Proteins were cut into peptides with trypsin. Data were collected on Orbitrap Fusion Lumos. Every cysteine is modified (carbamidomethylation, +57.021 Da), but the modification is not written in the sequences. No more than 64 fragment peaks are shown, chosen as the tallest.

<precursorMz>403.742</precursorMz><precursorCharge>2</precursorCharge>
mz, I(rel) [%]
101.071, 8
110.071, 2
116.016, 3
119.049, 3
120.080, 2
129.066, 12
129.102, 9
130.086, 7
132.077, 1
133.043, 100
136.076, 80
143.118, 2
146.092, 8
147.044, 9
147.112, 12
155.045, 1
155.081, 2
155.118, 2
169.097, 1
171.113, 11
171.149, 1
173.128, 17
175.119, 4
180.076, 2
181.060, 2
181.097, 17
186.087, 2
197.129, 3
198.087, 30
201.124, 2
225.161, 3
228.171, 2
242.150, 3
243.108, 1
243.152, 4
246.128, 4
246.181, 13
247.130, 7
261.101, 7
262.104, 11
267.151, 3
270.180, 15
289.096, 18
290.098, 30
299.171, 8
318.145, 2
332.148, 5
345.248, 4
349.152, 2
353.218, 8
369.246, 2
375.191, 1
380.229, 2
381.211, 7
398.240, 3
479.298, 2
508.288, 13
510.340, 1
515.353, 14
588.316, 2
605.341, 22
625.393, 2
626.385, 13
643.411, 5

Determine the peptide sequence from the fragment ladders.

Precursor m/z 403.742 at 2+ works out to 805.469 Da neutral mass.

y ions, from the C-terminus, starting at water plus a proton (19.018):
y1 147.112: +128.094 = K
y2 246.181: +99.069 = V
y3 345.248: +99.067 = V
y5 515.353: +170.105 = tentatively A + V, or G + L/I, order unknown
y6 643.411: +128.058 = Q
Subtract the last y ion from the whole peptide (MH+): 163.07 = Y

That gives YQ<170.105>VVK; these steps do not settle the rest.

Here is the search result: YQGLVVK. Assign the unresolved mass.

- GL: calculated 170.106, observed 170.105
The whole peptide comes to 805.470 Da, against 805.469 measured.

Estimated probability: 99%
Fragment matches: imm Y at 136.076, int. GLV at 270.180, y5 at 515.353, y6-NH3 at 626.385, y2 at 246.181, y1 at 147.112, y1-H2O at 129.102, imm Q at 101.071, int. QGL at 299.171, y1-NH3 at 130.086, y6 at 643.411, y3 at 345.248, int. QGLV at 398.240, int. GLVV at 369.246, b3 at 349.152, y2-H2O at 228.171